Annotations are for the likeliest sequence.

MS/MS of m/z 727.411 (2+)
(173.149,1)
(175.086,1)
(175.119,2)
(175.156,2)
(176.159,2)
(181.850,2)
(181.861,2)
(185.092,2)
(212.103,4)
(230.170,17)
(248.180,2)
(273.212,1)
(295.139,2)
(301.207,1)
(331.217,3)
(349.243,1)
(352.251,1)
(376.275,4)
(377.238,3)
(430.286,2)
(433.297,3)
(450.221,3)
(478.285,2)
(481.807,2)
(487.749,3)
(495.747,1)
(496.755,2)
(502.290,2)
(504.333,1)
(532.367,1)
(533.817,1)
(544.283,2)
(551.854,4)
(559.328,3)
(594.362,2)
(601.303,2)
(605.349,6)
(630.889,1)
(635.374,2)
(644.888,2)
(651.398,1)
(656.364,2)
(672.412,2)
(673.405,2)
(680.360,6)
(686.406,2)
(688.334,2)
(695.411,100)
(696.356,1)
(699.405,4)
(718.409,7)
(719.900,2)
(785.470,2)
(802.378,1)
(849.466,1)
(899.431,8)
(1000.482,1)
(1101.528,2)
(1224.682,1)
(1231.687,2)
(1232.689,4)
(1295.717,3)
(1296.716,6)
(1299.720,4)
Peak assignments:
| m/z | ion |
|---|---|
| 376.275 | y1 |
| 504.333 | y2 |
| 635.374 | y3 |
| 331.217 | b1 |
| 430.286 | b2 |
| 559.328 | b3 |
| 672.412 | b4 |
| 695.411 | precursor-CH4SO++ |
| 718.409 | precursor-H2O++ |
| 230.170 | whole tag |
Best hit: [TMT6plex]-TVELM[Oxidation]MQK[TMT6plex]
P(correct): 85%
Also possible: none
Mods: a TMT 6/10/11-plex tag on the N-terminus, oxidation on M5 and a TMT 6/10/11-plex tag on K8; Elemental formula: C57[13C]8H114N12[15N]2O18S2; Monoisotopic mass: 1452.8086 Da; Explained intensity: 53%; Bonds covered: 7 of 7

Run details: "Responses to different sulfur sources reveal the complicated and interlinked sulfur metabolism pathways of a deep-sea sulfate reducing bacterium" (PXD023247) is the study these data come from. Material from Oceanidesulfovibrio marinus was analysed. Sample details: run type: fraction series; strain: CS1; material: cells. Protease: trypsin. Acquired on Q Exactive Plus with HCD.